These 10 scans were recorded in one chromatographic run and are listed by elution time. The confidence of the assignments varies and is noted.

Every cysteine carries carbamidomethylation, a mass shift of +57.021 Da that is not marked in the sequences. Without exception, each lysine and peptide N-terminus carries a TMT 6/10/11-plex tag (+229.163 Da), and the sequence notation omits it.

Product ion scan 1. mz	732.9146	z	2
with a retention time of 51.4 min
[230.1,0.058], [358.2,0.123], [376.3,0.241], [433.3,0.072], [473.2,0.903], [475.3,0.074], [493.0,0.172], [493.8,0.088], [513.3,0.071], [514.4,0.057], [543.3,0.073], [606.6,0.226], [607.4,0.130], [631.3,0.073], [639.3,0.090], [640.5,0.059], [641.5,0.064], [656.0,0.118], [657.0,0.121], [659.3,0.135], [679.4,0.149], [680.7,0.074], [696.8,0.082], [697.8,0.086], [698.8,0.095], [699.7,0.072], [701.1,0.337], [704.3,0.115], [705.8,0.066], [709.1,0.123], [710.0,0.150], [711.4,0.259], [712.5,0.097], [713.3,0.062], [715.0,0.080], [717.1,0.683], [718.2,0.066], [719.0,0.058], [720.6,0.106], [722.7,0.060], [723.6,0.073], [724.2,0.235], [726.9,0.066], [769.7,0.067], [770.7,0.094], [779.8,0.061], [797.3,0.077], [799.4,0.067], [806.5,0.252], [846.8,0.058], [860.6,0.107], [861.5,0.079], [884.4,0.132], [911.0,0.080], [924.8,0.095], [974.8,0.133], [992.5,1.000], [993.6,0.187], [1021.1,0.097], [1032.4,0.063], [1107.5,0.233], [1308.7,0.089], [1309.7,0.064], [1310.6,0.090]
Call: QN(deam)GEPYIGK
Assignment confidence: 0.99
Runners-up: none close
Backbone bonds with an ion: 5 of 8; From protein: Cartilage intermediate layer protein 1 (CILP, O75339); Observed mass: 1463.815 Da
Ions assigned:
376.3	y1
433.3	y2
806.5	y5
992.5	y7
1107.5	y8
358.2	b1
473.2	b2
659.3	b4
1032.4	b7
513.3	b3-NH3
631.3	a4
724.2	precursor-H2O²⁺
993.6	y7 13C

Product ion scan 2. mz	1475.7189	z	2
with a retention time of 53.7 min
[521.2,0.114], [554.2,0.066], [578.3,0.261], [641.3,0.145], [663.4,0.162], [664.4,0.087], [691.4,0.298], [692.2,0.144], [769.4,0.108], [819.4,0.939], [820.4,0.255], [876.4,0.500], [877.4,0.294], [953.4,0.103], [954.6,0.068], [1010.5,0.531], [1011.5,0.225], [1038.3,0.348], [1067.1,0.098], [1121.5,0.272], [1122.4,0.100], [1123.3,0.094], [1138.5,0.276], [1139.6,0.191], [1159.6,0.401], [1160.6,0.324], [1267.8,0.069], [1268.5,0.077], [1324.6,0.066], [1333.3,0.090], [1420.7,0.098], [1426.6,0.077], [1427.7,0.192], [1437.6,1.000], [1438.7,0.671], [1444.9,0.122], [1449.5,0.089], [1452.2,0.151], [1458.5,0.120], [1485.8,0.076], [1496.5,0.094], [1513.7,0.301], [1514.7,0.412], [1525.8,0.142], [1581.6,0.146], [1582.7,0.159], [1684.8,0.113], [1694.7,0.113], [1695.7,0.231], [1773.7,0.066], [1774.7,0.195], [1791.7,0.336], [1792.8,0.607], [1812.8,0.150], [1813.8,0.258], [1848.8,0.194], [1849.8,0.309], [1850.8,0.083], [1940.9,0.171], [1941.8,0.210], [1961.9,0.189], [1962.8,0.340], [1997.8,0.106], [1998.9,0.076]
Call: GFSGLQGP(ox)P(ox)GPP(ox)GSP(ox)GEQGPSGASGPAGPR
Assignment confidence: 0.75
Runners-up: none close
Observed mass: 2949.423 Da
Ions assigned:
554.2	y6
641.3	y7
769.4	y9
953.4	y11
1010.5	y12
1138.5	y13
1324.6	y15
1437.6	y16
1581.6	y18
1694.7	y19
1791.7	y20
1848.8	y21
1961.9	y22
1038.3	y23²⁺
521.2	b3
578.3	b4
691.4	b5
819.4	b6
876.4	b7
1159.6	b10
1426.6	b13
1513.7	b14
1812.8	b17
1940.9	b18
1997.8	b19
1420.7	y16-NH3
1773.7	y20-H2O
1774.7	y20-NH3
663.4	a5
1485.8	a14
1121.5	y13-NH3 or y25-H2O²⁺
692.2	b5 13C
820.4	b6 13C
877.4	b7 13C
954.6	y11 13C
1011.5	y12 13C
1139.6	y13 13C
1160.6	b10 13C
1438.7	y16 13C
1582.7	y18 13C
1941.8	b18 13C
1998.9	b19 13C

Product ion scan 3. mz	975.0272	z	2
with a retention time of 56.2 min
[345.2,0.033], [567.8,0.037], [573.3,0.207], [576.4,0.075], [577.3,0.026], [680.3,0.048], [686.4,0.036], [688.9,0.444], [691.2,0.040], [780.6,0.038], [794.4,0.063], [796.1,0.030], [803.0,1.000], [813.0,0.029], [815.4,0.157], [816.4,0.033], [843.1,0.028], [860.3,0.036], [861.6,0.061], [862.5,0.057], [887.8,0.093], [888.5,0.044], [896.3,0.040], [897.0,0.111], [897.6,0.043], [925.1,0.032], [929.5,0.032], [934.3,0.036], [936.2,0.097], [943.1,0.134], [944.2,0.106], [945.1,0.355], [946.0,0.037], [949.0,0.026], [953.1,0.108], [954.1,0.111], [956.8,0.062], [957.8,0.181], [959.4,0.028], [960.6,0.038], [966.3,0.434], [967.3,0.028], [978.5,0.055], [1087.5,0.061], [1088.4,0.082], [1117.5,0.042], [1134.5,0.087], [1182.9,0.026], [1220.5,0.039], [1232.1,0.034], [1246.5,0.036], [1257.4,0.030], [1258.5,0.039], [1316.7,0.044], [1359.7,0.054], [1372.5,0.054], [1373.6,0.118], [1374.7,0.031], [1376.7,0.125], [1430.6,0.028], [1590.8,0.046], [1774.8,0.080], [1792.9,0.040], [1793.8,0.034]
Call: N(deam)LDIERPTYTNLNR
Assignment confidence: 0.99
Runners-up: none close
Backbone bonds with an ion: 6 of 13; Observed mass: 1948.040 Da
Ions assigned:
978.5	y8
1134.5	y9
567.8	y9²⁺
1376.7	y11
688.9	y11²⁺
803.0	y13²⁺
345.2	b1
573.3	b3
686.4	b4
815.4	b5
1774.8	b13
887.8	b13²⁺
960.6	y8-H2O
1117.5	y9-NH3
1246.5	y10-NH3
1359.7	y11-NH3
966.3	precursor-H2O²⁺
816.4	b5 13C

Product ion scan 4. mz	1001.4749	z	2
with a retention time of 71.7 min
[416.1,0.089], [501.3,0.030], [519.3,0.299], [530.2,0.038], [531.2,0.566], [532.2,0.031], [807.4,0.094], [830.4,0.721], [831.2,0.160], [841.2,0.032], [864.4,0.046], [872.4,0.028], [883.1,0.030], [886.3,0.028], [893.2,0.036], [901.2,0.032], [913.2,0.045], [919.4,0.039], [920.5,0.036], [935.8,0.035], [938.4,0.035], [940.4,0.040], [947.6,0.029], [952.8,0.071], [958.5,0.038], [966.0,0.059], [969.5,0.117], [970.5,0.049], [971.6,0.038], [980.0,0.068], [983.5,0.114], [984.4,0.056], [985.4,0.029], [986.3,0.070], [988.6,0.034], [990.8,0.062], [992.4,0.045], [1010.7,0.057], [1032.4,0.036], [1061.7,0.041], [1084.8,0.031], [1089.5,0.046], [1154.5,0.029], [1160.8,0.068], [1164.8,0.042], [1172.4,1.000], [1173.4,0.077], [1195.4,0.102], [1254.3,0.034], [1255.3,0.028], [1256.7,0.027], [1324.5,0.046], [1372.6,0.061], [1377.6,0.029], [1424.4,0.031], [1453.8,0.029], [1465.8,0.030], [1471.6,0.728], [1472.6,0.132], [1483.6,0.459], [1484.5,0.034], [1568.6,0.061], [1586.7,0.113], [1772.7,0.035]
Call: ADN(deam)FEYSDPVDGSISR
Assignment confidence: 0.90
Runners-up: none close
Backbone bonds with an ion: 7 of 15; From protein: Phosphoglucomutase-1 (PGM1, P36871); Observed mass: 2000.935 Da
Ions assigned:
519.3	y5
830.4	y8
1032.4	y10
1195.4	y11
1324.5	y12
1471.6	y13
1586.7	y14
416.1	b2
531.2	b3
807.4	b5
1172.4	b8
1483.6	b11
501.3	y5-H2O
1568.6	y14-H2O
1154.5	b8-H2O
992.4	precursor-H2O²⁺
532.2	b3 13C
1173.4	b8 13C
1472.6	y13 13C
1484.5	b11 13C

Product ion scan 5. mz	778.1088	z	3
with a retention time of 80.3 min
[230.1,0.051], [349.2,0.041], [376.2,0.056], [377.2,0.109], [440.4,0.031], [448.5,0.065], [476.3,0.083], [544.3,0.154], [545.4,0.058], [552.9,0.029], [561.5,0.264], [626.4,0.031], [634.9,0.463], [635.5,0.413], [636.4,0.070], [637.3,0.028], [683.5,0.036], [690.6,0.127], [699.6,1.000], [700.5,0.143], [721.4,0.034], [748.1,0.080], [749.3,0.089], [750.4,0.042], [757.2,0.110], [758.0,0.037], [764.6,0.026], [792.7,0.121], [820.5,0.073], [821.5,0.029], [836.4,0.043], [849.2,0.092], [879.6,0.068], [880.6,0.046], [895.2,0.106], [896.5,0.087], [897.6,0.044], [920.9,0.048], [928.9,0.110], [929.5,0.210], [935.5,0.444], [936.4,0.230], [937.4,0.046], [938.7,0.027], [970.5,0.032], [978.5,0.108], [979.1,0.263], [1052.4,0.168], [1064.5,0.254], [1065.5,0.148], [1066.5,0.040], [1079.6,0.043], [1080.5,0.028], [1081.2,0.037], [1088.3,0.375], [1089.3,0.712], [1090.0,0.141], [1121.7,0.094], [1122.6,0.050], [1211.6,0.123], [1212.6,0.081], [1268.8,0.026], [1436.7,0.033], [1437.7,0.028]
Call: FVCLADEFPQPVRPAK
Assignment confidence: 0.99
Runners-up: none close
Backbone bonds with an ion: 11 of 15; From protein: Uncharacterized protein C11orf96 (C11orf96, Q7Z7L8); Observed mass: 2331.305 Da; Specificity: one end was not made by the enzyme
Ions assigned:
376.2	y1
544.3	y3
896.5	y6
1121.7	y8
561.5	y8²⁺
1268.8	y9
634.9	y9²⁺
699.6	y10²⁺
757.2	y11²⁺
792.7	y12²⁺
849.2	y13²⁺
928.9	y14²⁺
978.5	y15²⁺
377.2	b1
476.3	b2
749.3	b4
820.5	b5
935.5	b6
1064.5	b7
1211.6	b8
1436.7	b10
895.2	b13²⁺
979.1	b15²⁺
683.5	y4-NH3
879.6	y6-NH3
690.6	y10-H2O²⁺
748.1	y11-H2O²⁺
349.2	a1
721.4	a4
545.4	y3 13C
750.4	b4 13C
821.5	b5 13C
880.6	y6-NH3 13C
897.6	y6 13C
936.4	b6 13C
1065.5	b7 13C
1122.6	y8 13C
1212.6	b8 13C
1437.7	b10 13C

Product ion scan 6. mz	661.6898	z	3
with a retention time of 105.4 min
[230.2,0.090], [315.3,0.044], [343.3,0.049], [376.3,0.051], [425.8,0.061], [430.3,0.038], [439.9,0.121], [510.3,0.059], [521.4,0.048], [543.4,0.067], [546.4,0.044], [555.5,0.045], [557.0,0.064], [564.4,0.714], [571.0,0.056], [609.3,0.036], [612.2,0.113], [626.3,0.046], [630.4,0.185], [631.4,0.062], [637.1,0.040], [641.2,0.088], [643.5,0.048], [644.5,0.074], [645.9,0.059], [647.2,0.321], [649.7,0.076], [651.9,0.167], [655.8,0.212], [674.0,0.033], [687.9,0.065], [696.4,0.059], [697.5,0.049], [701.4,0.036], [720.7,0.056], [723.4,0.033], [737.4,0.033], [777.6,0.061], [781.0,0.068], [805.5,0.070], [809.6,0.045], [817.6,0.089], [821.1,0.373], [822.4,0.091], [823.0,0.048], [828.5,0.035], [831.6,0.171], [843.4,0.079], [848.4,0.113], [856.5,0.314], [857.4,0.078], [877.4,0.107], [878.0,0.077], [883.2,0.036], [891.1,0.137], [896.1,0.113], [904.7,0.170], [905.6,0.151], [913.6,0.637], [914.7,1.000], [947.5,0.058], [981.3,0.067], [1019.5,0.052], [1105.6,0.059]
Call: ISLSPEYVFSVSTFR with a sodium ion in place of a proton (+21.982 Da); the site is not settled
Assignment confidence: 0.90
Runners-up: none close
From protein: Collagen alpha-3(VI) chain (COL6A3, P12111); Observed mass: 1982.048 Da
Ions assigned:
510.3	y4
609.3	y5
696.4	y6
843.4	y7
1105.6	y9
720.7	y12²⁺
777.6	y13²⁺
821.1	y14²⁺
343.3	b1
430.3	b2
543.4	b3
630.4	b4
439.9	b6²⁺
521.4	b7²⁺
571.0	b8²⁺
644.5	b9²⁺
687.9	b10²⁺
737.4	b11²⁺
781.0	b12²⁺
831.6	b13²⁺
904.7	b14²⁺
822.4	b13-H2O²⁺
896.1	b14-H2O²⁺
315.3	a1
655.8	precursor-H2O³⁺
631.4	b4 13C

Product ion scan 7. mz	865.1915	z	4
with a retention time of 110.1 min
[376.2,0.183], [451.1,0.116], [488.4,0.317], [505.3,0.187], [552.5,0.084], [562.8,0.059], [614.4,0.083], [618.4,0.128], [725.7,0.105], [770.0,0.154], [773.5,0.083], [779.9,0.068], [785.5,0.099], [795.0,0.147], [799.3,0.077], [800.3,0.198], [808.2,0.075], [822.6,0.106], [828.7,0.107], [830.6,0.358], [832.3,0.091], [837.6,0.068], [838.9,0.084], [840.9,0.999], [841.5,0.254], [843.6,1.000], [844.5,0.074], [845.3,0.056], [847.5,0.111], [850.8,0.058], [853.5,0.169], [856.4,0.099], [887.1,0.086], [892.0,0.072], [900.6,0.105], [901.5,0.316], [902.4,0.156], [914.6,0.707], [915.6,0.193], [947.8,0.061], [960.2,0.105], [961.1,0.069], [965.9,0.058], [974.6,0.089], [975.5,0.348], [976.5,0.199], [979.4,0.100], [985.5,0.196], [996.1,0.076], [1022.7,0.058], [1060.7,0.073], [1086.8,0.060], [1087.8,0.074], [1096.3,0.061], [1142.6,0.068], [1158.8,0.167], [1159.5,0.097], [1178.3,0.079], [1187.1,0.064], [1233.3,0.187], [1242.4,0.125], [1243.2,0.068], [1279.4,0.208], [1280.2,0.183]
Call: VSVVAN(deam)TPSGPVEAFDFDEYQPEMLEK
Assignment confidence: 0.95
Runners-up: none close
Backbone bonds with an ion: 14 of 26; From protein: Collagen alpha-3(VI) chain (COL6A3, P12111); Observed mass: 3456.737 Da
Ions assigned:
376.2	y1
505.3	y2
618.4	y3
975.5	y6
488.4	y6²⁺
552.5	y7²⁺
887.1	y12²⁺
996.1	y14²⁺
1158.8	y17²⁺
1187.1	y18²⁺
1279.4	y20²⁺
614.4	b4
800.3	b6
901.5	b7
1142.6	b10
770.0	b14²⁺
843.6	b15²⁺
974.6	b17²⁺
892.0	b16-H2O²⁺
902.4	b7 13C
976.5	y6 13C

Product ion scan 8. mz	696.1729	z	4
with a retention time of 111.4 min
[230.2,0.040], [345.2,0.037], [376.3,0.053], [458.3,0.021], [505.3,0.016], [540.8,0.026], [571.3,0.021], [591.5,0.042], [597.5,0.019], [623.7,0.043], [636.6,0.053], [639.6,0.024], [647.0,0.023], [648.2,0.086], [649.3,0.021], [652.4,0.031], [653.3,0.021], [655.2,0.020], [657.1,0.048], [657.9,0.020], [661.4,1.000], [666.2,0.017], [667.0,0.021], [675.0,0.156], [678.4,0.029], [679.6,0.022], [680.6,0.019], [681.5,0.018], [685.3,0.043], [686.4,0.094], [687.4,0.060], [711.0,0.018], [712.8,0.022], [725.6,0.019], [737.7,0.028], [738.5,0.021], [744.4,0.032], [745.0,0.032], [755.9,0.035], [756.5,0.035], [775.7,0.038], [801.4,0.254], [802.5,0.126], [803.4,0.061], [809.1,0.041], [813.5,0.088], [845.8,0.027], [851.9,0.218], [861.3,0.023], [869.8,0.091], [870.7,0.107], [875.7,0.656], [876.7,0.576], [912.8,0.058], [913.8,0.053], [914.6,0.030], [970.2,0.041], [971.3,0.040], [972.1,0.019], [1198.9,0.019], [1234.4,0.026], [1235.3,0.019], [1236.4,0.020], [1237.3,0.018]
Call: unknown
Observed mass: 2780.662 Da

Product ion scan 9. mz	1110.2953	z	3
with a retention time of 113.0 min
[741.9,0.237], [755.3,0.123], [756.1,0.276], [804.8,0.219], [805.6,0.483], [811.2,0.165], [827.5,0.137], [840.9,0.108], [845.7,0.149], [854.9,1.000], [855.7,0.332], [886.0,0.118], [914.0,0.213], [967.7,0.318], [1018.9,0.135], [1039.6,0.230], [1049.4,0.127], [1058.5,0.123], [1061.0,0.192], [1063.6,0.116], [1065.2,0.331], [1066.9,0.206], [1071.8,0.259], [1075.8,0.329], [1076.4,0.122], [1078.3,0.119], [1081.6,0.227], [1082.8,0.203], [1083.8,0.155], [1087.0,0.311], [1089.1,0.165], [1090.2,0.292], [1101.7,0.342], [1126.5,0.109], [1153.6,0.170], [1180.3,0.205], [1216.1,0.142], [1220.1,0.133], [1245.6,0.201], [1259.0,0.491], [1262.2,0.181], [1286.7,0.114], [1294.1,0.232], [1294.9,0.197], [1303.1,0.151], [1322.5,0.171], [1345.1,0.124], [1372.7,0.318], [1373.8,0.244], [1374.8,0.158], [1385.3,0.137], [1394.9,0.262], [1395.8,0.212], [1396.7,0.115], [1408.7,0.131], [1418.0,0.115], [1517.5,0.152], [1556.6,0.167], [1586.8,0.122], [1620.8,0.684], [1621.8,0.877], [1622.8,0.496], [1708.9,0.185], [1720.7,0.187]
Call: no reliable match
Observed mass: 3327.864 Da

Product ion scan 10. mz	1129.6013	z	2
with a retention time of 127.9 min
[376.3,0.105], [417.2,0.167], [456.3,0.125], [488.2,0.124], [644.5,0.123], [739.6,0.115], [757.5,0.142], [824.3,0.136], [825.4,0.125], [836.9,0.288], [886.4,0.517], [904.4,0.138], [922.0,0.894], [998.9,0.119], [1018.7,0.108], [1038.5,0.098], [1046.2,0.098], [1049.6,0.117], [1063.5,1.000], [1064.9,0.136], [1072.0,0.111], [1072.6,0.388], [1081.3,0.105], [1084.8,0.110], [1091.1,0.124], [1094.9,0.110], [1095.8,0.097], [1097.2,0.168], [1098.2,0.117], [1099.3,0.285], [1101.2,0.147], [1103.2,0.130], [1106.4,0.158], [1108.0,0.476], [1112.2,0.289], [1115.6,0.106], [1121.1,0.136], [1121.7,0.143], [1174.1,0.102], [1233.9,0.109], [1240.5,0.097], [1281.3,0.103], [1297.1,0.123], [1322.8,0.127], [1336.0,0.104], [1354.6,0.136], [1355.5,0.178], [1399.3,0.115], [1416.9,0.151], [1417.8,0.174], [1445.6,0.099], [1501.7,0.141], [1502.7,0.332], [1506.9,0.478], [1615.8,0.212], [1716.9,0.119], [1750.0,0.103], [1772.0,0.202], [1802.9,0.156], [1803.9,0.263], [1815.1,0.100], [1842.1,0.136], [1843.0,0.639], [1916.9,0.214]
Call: no confident match
Observed mass: 2257.188 Da

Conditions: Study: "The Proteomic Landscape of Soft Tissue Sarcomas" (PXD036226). The sample is from Homo sapiens. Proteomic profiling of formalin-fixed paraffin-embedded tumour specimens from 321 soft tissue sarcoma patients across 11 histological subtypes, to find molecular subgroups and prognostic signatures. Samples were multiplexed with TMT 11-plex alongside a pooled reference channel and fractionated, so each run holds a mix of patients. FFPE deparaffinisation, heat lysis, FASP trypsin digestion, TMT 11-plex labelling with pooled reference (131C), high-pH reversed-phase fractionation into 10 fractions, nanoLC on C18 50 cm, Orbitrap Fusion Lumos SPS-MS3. Sample conditions: material: formalin-fixed paraffin-embedded tumour tissue; clinical group: soft tissue sarcoma; mixed: 10 sarcoma patient samples plus pooled reference; fraction: high-pH fraction 04. Digest: trypsin. Spectra were acquired by CID fragmentation; the instrument was Orbitrap Fusion Lumos. Fragment m/z values are accurate only to about 0.5.